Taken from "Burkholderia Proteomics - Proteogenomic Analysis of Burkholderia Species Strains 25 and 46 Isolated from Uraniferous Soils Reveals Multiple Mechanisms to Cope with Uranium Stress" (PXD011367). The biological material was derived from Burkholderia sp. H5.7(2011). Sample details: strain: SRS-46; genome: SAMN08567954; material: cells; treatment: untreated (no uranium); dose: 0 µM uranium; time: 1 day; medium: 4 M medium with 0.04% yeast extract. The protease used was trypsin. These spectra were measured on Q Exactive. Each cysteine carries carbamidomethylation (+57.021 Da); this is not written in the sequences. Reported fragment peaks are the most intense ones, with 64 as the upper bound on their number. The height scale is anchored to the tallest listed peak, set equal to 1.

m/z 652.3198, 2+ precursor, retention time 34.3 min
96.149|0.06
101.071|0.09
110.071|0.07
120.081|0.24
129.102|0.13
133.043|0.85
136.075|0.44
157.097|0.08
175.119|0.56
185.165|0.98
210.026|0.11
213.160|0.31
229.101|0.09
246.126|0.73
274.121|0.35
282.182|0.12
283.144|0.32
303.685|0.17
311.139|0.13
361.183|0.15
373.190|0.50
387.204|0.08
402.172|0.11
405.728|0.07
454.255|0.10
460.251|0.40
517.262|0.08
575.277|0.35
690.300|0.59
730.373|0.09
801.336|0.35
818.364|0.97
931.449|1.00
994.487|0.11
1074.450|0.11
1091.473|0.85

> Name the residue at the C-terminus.
The residue is arginine (R).

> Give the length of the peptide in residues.
A total of 11 residues.

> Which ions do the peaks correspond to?
175.119 = y1 +R | 361.183 = y3 +AD | 460.251 = y4 +V | 575.277 = y5 +D | 690.300 = y6 +D | 818.364 = y7 +Q | 931.449 = y8 +L | 1091.473 = y9 +C | 213.160 = b2 +VL | 373.190 = b3 +C | 801.336 = y7-NH3 | 1074.450 = y9-NH3 | 185.165 = a2 | 246.126 = int(LC-CO) | 274.121 = int(LC) | 387.204 = int(LCL) | 101.071 = immonium Q | 133.043 = immonium C(cam)

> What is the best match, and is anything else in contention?
VLCLQDDVADR, very strong, 99%